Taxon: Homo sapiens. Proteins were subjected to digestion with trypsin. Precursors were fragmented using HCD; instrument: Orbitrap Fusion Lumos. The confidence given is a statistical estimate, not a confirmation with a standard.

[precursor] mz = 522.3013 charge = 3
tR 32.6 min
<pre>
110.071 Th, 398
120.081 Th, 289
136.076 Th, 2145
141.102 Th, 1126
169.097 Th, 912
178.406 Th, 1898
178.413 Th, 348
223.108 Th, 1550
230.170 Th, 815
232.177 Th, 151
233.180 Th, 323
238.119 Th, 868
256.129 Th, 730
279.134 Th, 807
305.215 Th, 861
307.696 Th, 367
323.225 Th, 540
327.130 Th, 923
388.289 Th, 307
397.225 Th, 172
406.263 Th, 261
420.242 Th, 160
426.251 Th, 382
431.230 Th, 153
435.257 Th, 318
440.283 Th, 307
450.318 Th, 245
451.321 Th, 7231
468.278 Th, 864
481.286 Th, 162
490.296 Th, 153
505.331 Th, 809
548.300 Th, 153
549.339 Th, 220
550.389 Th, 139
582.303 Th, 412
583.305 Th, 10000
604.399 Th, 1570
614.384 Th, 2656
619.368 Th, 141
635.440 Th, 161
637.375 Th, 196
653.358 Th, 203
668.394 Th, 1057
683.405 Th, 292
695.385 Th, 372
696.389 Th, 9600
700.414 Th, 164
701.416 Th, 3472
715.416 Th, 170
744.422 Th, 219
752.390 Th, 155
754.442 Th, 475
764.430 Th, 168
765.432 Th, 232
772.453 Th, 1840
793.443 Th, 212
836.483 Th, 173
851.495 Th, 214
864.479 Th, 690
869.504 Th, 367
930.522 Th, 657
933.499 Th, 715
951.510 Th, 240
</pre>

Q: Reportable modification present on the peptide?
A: Yes, namely a TMTpro tag on the N-terminus and a TMTpro tag on K8.

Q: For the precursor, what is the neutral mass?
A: Applying (m/z − 1.00728) × 3 yields 1563.882 Da.

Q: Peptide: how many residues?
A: Length: 8 residues.

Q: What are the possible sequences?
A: (+304.21)-YDLPASYK(+304.21)
Confidence: 0.99
Not ruled out: nothing close

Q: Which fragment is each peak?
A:
mz,ion
136.08,Y immonium
141.10,int PA-CO
169.10,int PA
238.12,int PAS-H2O
256.13,int PAS
305.22,tag ion
307.70,y2²⁺
426.25,y5-H2O²⁺
435.26,y5²⁺
440.28,a1
451.32,y1
468.28,b1
583.31,b2
614.38,y2
668.39,a3
683.41,y3-H2O
696.39,b3
701.42,y3
754.44,y4-H2O
772.45,y4
793.44,b4
836.48,a5
851.50,y5-H2O
864.48,b5
869.50,y5
933.50,b6-H2O
951.51,b6

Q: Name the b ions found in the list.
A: b1, b2, b3, b4, b5 and b6.